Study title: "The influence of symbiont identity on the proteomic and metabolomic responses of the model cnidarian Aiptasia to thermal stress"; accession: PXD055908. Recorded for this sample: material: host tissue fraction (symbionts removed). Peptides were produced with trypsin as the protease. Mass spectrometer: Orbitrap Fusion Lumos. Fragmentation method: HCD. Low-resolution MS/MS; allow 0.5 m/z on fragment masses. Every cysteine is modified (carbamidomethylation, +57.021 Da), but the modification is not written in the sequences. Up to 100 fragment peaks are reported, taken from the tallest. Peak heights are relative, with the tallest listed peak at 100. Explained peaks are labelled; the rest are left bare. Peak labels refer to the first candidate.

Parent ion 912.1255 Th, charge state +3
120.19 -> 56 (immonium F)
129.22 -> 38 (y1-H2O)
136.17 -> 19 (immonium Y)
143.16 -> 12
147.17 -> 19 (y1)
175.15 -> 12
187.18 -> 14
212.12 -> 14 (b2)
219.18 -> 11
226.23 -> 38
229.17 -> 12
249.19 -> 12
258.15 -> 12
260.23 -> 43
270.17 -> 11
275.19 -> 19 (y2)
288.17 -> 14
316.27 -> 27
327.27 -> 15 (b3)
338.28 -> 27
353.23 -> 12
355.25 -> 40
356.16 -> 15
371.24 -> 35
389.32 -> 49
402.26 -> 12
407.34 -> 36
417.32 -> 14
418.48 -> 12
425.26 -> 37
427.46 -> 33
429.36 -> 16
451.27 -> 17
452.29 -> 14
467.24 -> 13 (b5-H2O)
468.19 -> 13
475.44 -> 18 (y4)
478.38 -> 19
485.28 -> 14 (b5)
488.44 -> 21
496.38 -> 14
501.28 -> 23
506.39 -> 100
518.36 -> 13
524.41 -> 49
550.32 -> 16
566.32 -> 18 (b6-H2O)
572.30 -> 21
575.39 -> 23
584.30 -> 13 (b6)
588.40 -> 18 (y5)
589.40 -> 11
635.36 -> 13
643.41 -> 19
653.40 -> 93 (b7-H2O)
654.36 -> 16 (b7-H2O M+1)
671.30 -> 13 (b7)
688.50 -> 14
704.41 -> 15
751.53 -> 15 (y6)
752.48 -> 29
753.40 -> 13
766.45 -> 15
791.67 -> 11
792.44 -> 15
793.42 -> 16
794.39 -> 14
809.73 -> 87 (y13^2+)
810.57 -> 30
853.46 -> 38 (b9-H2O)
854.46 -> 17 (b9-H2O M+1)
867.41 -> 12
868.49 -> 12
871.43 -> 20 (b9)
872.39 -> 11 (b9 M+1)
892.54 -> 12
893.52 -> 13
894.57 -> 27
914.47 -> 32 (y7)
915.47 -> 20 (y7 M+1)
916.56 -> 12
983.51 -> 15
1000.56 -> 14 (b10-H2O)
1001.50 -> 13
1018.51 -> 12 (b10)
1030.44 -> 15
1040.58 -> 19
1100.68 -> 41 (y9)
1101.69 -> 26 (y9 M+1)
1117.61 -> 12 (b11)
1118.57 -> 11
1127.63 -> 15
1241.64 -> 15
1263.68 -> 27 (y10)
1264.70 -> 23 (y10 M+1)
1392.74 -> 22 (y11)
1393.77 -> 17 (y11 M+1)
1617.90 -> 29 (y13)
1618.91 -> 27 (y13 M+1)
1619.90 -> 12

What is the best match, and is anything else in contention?
- NPDGTVSVTFVPQEYGEYYLTVKK (confidence 0.98)

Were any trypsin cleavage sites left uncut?
1, located after K23.